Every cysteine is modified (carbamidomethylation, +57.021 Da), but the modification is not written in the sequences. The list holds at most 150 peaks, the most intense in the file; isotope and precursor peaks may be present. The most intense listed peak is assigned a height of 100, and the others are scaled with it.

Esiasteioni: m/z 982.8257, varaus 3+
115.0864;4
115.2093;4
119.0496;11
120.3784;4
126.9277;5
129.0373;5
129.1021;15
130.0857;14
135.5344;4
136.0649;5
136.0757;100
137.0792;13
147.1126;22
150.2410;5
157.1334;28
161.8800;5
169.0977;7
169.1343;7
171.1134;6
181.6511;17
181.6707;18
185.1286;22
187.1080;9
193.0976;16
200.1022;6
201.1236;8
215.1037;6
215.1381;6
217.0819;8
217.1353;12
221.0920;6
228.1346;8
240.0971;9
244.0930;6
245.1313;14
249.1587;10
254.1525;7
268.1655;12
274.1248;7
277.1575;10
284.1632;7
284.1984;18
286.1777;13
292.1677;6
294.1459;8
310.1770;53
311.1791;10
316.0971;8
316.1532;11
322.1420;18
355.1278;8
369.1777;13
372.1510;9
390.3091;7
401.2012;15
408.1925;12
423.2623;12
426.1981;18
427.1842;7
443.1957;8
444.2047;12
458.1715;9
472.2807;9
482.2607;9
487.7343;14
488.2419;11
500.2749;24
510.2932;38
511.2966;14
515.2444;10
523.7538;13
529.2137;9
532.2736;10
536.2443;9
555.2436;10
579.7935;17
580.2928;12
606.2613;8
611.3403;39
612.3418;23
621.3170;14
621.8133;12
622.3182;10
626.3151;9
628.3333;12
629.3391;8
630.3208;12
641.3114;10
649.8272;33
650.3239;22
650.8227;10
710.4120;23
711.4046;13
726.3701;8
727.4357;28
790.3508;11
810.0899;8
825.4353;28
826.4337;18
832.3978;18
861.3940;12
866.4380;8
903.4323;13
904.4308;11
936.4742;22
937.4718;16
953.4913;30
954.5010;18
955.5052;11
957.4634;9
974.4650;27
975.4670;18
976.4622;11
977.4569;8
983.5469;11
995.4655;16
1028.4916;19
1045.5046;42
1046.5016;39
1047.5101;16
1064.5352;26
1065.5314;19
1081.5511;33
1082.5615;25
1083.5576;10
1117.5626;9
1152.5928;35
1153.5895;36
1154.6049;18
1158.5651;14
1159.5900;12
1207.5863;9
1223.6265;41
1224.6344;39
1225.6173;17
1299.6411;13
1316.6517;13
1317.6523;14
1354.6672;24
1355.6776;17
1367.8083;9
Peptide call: ALTDVQGM(ox)AAALTGYLMAAQQDVTSLYK [confident, 99%]
Matched intensity: 68%
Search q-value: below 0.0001
Protein match: Broad-specificity linear acyl-CoA dehydrogenase FadE5 (fadE5, O53666)
Measured neutral mass: 2945.455 Da
Assigned peaks:
- 129.1021: y1-18
- 130.0857: y1-17
- 136.0757: imm(Y)
- 137.0792: imm(Y) 13C
- 147.1126: y1
- 157.1334: a2
- 185.1286: b2
- 187.1080: int. DV-28
- 193.0976: int. GY-28
- 200.1022: int. AQ
- 201.1236: int. VT
- 215.1037: int. DV
- 215.1381: int. LT
- 217.0819: int. TD
- 217.1353: int. LM-28
- 221.0920: int. GY
- 228.1346: int. VQ
- 244.0930: int. QD
- 245.1313: int. LM
- 249.1587: int. YL-28
- 268.1655: b3-18
- 274.1248: int. MAA
- 277.1575: int. YL
- 286.1777: b3
- 292.1677: y2-18
- 310.1770: y2
- 311.1791: y2 13C
- 316.1532: int. TDV
- 322.1420: int. TGY
- 372.1510: int. QQD
- 401.2012: b4
- 408.1925: int. YLM
- 423.2623: y3
- 472.2807: a5
- 482.2607: b5-18
- 500.2749: b5
- 510.2932: y4
- 511.2966: y4 13C
- 532.2736: y9-18(2+)
- 611.3403: y5
- 612.3418: y5 13C
- 628.3333: b6
- 629.3391: b6 13C
- 710.4120: y6
- 825.4353: y7
- 826.4337: y7 13C
- 832.3978: b8
- 903.4323: b9
- 904.4308: b9 13C
- 936.4742: y8-17
- 937.4718: y8-17 13C
- 953.4913: y8
- 954.5010: y8 13C
- 955.5052: y8 13C2
- 974.4650: b10
- 975.4670: b10 13C
- 976.4622: b10 13C2
- 977.4569: b10 13C3
- 1028.4916: b11-17
- 1045.5046: b11
- 1046.5016: b11 13C
- 1047.5101: b11 13C2
- 1064.5352: y9-17
- 1065.5314: y9-17 13C
- 1081.5511: y9
- 1082.5615: y9 13C
- 1083.5576: y9 13C2
- 1152.5928: y10
- 1153.5895: y10 13C
- 1158.5651: b12
- 1223.6265: y11
- 1224.6344: y11 13C
- 1299.6411: b14-17
- 1316.6517: b14
- 1317.6523: b14 13C
- 1354.6672: y12
- 1355.6776: y12 13C

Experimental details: Derived from Mycobacterium tuberculosis H37Rv. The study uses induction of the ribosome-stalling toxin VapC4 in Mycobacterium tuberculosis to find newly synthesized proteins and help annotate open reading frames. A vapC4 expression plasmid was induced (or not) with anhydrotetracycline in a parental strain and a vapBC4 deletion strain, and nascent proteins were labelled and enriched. The enzyme used for digestion was trypsin. Measurements were performed with Orbitrap Eclipse as the instrument.